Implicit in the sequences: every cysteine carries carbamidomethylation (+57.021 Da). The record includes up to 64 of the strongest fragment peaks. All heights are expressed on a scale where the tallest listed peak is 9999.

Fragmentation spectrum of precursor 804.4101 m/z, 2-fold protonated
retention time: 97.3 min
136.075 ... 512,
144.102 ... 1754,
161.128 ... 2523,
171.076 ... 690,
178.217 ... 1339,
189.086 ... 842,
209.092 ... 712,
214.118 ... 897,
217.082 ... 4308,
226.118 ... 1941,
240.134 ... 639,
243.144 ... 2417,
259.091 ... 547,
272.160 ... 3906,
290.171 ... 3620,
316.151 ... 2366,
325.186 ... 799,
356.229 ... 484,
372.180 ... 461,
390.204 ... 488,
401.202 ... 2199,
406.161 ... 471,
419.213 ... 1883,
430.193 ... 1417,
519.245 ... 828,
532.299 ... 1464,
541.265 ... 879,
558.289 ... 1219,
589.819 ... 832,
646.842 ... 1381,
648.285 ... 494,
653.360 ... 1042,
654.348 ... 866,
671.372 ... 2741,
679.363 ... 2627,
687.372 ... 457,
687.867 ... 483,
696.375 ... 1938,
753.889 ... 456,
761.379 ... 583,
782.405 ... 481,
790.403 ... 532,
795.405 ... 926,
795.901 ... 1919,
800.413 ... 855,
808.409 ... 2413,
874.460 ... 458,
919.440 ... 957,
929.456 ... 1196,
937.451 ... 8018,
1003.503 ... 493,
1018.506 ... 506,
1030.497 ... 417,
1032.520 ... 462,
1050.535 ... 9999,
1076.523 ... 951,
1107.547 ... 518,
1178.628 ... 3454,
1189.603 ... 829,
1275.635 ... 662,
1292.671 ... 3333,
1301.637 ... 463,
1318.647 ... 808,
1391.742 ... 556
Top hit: LRACGLNFADLMAR
How sure: highly likely
Close rivals: nothing close
Modifications: only the fixed ones
Elemental formula: C68H114N22O19S2
Calculated mass: 1606.8072 Da
Error: -1.0 ppm
Explained intensity: 31%
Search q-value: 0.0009
From protein: Synaptic vesicle membrane protein VAT-1 homolog (VAT1, Q99536)
Protein's organism: Homo sapiens
Neutral mass: 1606.806 Da
Order taken from the database: L1-C4, N7-A9, D10-R14
Peaks accounted for:
136.075 ... 512 unassigned,
144.102 ... 1754 unassigned,
161.128 ... 2523 unassigned,
171.076 ... 690 unassigned,
178.217 ... 1339 unassigned,
189.086 ... 842 unassigned,
209.092 ... 712 unassigned,
214.118 ... 897 unassigned,
217.082 ... 4308 unassigned,
226.118 ... 1941 unassigned,
240.134 ... 639 unassigned,
243.144 ... 2417 unassigned,
259.091 ... 547 unassigned,
272.160 ... 3906 unassigned,
290.171 ... 3620 unassigned,
316.151 ... 2366 unassigned,
325.186 ... 799 unassigned,
356.229 ... 484 unassigned,
372.180 ... 461 unassigned,
390.204 ... 488 unassigned,
401.202 ... 2199 unassigned,
406.161 ... 471 unassigned,
419.213 ... 1883 unassigned,
430.193 ... 1417 unassigned,
519.245 ... 828 unassigned,
532.299 ... 1464 unassigned,
541.265 ... 879 b5-NH3,
558.289 ... 1219 b5,
589.819 ... 832 unassigned,
646.842 ... 1381 unassigned,
648.285 ... 494 unassigned,
653.360 ... 1042 b6-H2O,
654.348 ... 866 b6-NH3,
671.372 ... 2741 b6,
679.363 ... 2627 unassigned,
687.372 ... 457 unassigned,
687.867 ... 483 unassigned,
696.375 ... 1938 unassigned,
753.889 ... 456 unassigned,
761.379 ... 583 unassigned,
782.405 ... 481 unassigned,
790.403 ... 532 unassigned,
795.405 ... 926 parent-H2O++,
795.901 ... 1919 parent-NH3++,
800.413 ... 855 unassigned,
808.409 ... 2413 unassigned,
874.460 ... 458 unassigned,
919.440 ... 957 y8-H2O,
929.456 ... 1196 unassigned,
937.451 ... 8018 y8,
1003.503 ... 493 b9,
1018.506 ... 506 unassigned,
1030.497 ... 417 unassigned,
1032.520 ... 462 y9-H2O,
1050.535 ... 9999 y9,
1076.523 ... 951 unassigned,
1107.547 ... 518 y10,
1178.628 ... 3454 unassigned,
1189.603 ... 829 unassigned,
1275.635 ... 662 unassigned,
1292.671 ... 3333 unassigned,
1301.637 ... 463 unassigned,
1318.647 ... 808 unassigned,
1391.742 ... 556 unassigned

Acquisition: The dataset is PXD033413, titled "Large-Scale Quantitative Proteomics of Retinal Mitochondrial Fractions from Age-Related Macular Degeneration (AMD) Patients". This one is from Homo sapiens. Digestion protease: trypsin. Acquisition was done on Orbitrap Fusion Lumos.